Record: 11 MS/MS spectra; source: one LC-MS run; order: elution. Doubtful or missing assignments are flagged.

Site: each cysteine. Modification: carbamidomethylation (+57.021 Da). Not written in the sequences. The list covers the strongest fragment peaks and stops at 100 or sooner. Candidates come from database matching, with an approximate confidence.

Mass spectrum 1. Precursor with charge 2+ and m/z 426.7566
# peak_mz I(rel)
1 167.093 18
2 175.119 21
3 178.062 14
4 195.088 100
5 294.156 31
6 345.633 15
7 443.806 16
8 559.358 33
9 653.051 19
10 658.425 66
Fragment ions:
  175.119 y1
  559.358 y5
  658.425 y6
  195.088 b2
  294.156 b3
  167.093 a2
Candidate: GHVVLATR (good)
Modifications: none; Chemical formula: C37H65N13O10; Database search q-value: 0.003

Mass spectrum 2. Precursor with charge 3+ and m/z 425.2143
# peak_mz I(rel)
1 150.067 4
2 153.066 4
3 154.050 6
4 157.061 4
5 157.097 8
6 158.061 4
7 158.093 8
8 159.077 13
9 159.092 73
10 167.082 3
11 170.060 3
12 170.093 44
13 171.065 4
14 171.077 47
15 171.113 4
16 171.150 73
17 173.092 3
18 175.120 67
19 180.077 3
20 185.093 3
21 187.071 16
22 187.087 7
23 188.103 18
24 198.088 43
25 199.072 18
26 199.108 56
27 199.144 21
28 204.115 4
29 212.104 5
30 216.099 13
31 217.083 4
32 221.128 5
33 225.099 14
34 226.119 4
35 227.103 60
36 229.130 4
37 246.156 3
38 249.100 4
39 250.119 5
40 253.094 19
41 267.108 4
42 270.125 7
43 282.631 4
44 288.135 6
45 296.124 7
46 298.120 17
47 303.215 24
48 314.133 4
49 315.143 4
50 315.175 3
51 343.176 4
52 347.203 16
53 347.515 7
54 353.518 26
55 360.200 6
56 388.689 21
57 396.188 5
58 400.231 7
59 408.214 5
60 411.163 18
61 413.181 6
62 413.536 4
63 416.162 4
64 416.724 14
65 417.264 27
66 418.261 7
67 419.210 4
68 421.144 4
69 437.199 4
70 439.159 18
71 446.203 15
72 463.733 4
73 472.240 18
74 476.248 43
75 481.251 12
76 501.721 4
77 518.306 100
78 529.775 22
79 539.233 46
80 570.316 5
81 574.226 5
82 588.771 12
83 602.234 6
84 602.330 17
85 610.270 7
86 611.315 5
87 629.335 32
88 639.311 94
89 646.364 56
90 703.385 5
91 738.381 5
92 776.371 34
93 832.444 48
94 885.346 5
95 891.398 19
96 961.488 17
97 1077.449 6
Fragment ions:
  175.120 y1
  303.215 y2
  518.306 y4
  646.364 y5
  832.444 y6
  416.724 y6^2+
  961.488 y7
  481.251 y7^2+
  529.775 y8^2+
  353.518 y8^3+
  216.099 b2
  158.093 y1-NH3
  400.231 y3-NH3
  629.335 y5-NH3
  315.175 y5-NH3^2+
  408.214 y6-NH3^2+
  472.240 y7-H2O^2+
  198.088 b2-H2O
  199.072 b2-NH3
  296.124 b3-NH3
  610.270 b5-H2O
  188.103 a2
  419.210 prec-H2O^3+
  314.133 int. SPE
  413.181 int. PEW
  159.092 Imm-W
Candidate: QSPEWQTNKR (firm)
Modifications: none; Chemical formula: C54H84N18O18; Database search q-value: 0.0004

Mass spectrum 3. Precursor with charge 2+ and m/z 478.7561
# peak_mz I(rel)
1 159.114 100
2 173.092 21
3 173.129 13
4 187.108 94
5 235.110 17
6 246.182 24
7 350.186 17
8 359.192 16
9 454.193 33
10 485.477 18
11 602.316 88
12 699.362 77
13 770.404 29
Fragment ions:
  246.182 y2
  602.316 y6
  699.362 y7
  350.186 y7^2+
  770.404 y8
  187.108 b2
  159.114 a2
  454.193 int. PPGSD
Candidate: SVAPPGSDVK (good)
Modifications: none; Chemical formula: C41H69N11O15; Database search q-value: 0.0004

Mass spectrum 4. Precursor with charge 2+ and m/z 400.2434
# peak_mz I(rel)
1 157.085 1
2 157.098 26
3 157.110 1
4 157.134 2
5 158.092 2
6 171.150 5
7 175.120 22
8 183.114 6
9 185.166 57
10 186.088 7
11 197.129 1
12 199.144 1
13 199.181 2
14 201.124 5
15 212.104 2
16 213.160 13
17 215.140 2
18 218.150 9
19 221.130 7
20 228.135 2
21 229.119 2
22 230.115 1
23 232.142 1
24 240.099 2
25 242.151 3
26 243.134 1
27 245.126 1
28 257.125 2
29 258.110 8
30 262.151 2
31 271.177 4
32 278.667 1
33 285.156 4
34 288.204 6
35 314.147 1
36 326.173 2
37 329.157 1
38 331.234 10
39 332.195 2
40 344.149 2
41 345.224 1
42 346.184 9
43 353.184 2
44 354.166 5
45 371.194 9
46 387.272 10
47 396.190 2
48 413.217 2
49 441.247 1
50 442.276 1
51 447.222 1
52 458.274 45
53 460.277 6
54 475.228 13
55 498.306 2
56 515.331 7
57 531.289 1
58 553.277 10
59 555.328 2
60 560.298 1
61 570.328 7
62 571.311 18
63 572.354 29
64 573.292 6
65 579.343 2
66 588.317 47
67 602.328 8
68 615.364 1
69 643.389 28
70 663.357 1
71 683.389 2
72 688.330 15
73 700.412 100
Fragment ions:
  175.120 y1
  288.204 y2
  387.272 y3
  515.331 y4
  572.354 y5
  643.389 y6
  700.412 y7
  157.098 b2
  228.135 b3
  285.156 b4
  413.217 b5
  157.110 y1-H2O
  158.092 y1-NH3
  271.177 y2-NH3
  498.306 y4-NH3
  555.328 y5-NH3
  683.389 y7-NH3
  396.190 b5-NH3
  186.088 int. GAG
  257.125 int. AGQ
  314.147 int. GAGQ
Candidate: VGAGQVIR (firm)
Modifications: none; Chemical formula: C34H62N12O10; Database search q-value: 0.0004

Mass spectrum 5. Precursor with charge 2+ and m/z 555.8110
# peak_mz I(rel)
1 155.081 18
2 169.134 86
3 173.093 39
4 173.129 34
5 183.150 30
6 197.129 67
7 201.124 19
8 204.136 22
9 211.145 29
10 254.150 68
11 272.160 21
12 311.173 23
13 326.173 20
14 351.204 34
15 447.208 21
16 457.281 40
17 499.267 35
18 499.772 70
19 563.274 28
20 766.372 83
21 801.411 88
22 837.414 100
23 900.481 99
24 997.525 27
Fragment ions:
  457.281 y4
  801.411 y7
  900.481 y8
  997.525 y9
  499.267 y9^2+
  211.145 b2
  183.150 a2
  311.173 int. PNV
  326.173 int. PVE
Candidate: LPVEQSPNVK (good)
Modifications: none; Chemical formula: C49H83N13O16; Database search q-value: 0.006

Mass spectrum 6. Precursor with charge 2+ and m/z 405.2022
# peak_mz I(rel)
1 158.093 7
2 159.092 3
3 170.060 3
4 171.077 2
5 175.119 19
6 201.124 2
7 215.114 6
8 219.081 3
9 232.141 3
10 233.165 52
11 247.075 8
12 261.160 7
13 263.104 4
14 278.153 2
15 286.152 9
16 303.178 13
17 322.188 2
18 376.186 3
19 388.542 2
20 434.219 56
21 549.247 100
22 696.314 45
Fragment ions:
  175.119 y1
  232.141 y2
  303.178 y3
  434.219 y4
  549.247 y5
  696.314 y6
  261.160 b2
  376.186 b3
  158.093 y1-NH3
  215.114 y2-NH3
  286.152 y3-NH3
  233.165 a2
  219.081 int. DM-CO
  247.075 int. DM
  263.104 int. FD
Candidate: LFDMAGR (firm)
Modifications: none; Chemical formula: C35H56N10O10S; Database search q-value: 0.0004

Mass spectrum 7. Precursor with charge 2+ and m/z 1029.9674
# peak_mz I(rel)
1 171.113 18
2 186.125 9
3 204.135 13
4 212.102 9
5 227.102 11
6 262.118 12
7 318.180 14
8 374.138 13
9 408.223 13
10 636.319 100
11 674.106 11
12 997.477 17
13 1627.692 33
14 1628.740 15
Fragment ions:
  204.135 y2
  408.223 y4
  636.319 y6
  997.477 y9
  1627.692 y15
  171.113 b2
  318.180 b3
  186.125 y2-H2O
  212.102 int. NP
  227.102 int. PE
  262.118 int. FN
  374.138 int. PEM(ox)
Candidate: VAFNPEM(ox)AGEVFDPMGFGK (good)
Modifications: oxidation on M7; Chemical formula: C93H135N21O28S2; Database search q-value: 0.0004

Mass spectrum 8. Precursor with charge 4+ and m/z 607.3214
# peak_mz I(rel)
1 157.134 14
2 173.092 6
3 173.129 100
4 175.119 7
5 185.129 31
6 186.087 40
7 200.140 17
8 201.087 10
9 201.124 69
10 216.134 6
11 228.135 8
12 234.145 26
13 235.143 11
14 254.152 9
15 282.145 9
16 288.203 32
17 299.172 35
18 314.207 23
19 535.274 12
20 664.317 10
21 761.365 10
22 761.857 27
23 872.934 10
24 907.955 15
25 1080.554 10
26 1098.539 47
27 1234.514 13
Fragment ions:
  234.145 y2
  535.274 y5
  664.317 y6
  1098.539 y10
  907.955 y17^2+
  201.124 b2
  314.207 b3
  216.134 y2-H2O
  173.092 y3-H2O^2+
  173.129 a2
  157.134 int. IA-CO
  185.129 int. IA
  186.087 int. AN
  200.140 int. NL-CO
  201.087 int. AE
  228.135 int. NL
  299.172 int. IAN
Candidate: SLIANLAAANNFKPSHLETAESK (good)
Modifications: none; Chemical formula: C106H172N30O35; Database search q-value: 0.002

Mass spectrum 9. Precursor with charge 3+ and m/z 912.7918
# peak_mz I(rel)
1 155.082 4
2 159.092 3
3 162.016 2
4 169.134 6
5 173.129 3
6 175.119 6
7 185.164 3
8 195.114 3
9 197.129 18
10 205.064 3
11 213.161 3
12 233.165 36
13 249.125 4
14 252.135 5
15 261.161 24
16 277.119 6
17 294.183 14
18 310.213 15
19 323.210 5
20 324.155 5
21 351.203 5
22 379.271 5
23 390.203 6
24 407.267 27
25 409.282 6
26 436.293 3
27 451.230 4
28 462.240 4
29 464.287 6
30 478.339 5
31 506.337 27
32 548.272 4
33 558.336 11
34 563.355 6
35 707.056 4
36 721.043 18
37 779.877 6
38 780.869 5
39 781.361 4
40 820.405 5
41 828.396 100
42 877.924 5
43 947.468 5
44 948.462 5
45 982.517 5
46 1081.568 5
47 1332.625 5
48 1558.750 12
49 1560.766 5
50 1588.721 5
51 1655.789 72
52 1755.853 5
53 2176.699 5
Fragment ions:
  175.119 y1
  558.336 y5
  947.468 y8
  1332.625 y11
  1558.750 y13
  779.877 y13^2+
  1655.789 y14
  828.396 y14^2+
  877.924 y15^2+
  261.161 b2
  390.203 b3
  982.517 b9
  233.165 a2
  155.082 int. GP
  169.134 int. PV-CO
  185.164 int. VI-CO
  195.114 int. PP
  197.129 int. PV
  213.161 int. VI
  249.125 int. TF
  252.135 int. GPP
  277.119 int. FE
  294.183 int. PPV
  310.213 int. PVI
  324.155 int. PPE
  351.203 int. GPPV
  407.267 int. PPVI
  409.282 int. PVIV
  506.337 int. PPVIV
Candidate: IFEEGPPVIVPPETFHEMELAAQR (good)
Modifications: none; Chemical formula: C125H190N30O37S; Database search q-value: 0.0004

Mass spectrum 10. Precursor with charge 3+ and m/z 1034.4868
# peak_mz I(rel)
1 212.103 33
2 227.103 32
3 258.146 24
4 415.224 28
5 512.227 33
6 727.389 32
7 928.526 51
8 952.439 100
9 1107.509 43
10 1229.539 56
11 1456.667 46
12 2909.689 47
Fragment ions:
  952.439 y8
  1229.539 y10
  1456.667 y12
  258.146 b3
  212.103 int. NP
  227.103 int. PE
  512.227 int. PGGWN
Candidate: ISGDIGLAYPGGWNPFNINYSPEEYAEK (tentative)

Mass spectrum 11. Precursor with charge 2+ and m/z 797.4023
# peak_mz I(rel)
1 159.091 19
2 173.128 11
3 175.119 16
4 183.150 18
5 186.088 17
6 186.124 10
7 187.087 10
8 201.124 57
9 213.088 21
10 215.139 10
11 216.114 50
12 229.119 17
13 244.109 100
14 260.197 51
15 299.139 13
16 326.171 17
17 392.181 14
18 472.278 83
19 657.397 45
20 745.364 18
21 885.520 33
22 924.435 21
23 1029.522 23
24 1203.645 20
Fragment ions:
  260.197 y2
  472.278 y4
  657.397 y6
  885.520 y8
  1203.645 y11
  244.109 b2
  216.114 a2
  186.124 int. GK
  201.124 int. DI-CO
  213.088 int. PD
  229.119 int. DI
  326.171 int. PDL
  159.091 Imm-W
Candidate: GWFGNFDIGKPDLK (good)
Modifications: none; Chemical formula: C76H108N18O20; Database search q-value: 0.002

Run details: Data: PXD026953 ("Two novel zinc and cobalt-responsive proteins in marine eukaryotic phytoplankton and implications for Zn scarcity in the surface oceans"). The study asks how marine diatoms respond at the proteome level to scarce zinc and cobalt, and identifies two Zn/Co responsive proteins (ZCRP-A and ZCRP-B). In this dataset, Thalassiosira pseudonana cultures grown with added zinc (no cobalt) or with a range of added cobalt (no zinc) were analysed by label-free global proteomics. Sample conditions: organism: Thalassiosira pseudonana; strain: CCMP1335; material: whole cells; treatment: cobalt added (no zinc); time: log phase; medium: EDTA-buffered trace metal seawater medium. Enzyme: trypsin. What were the spectra measured on? Q Exactive.